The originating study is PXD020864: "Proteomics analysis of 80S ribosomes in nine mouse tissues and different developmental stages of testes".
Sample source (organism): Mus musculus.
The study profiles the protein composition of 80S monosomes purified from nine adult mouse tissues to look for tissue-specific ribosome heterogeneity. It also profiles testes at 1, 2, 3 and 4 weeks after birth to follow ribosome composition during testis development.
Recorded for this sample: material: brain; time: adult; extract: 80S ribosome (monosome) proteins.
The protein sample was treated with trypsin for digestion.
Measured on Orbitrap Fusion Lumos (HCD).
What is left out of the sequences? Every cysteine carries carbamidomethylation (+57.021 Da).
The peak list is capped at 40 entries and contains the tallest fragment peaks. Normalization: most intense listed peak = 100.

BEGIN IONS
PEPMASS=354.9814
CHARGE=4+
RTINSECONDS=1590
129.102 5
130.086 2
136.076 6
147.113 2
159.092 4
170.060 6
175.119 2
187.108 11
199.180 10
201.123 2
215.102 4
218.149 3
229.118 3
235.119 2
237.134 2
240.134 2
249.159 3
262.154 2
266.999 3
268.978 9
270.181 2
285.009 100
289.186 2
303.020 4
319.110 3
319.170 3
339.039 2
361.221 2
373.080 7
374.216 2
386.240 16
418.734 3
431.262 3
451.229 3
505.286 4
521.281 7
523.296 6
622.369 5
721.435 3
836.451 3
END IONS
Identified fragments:
- y1-H2O, 129.10
- y1-NH3, 130.09
- y1, 147.11
- a2, 199.18
- y2-NH3, 201.12
- y2, 218.15
- int. PAA, 240.13
- y5++, 262.15
- y3, 289.19
- y7++, 361.22
- y4, 386.24
- y8++, 418.73
- int. DVVH, 451.23
- y5, 523.30
- y6, 622.37
- y7, 721.44
- y8, 836.45
Top hit: ILKLLDVVHPAAK
Reliability: highly likely, 90%
Molecular formula: C67H117N17O16 | Monoisotopic mass: 1415.8864 Da | Bond coverage: 8 of 12 | Source protein: T-complex protein 1 subunit eta (Cct7, P80313) | Position in protein: 65-77 | Neutral mass: 1415.896 Da | Termini: one end was not made by the enzyme | Stretches of unproven order: I1-L5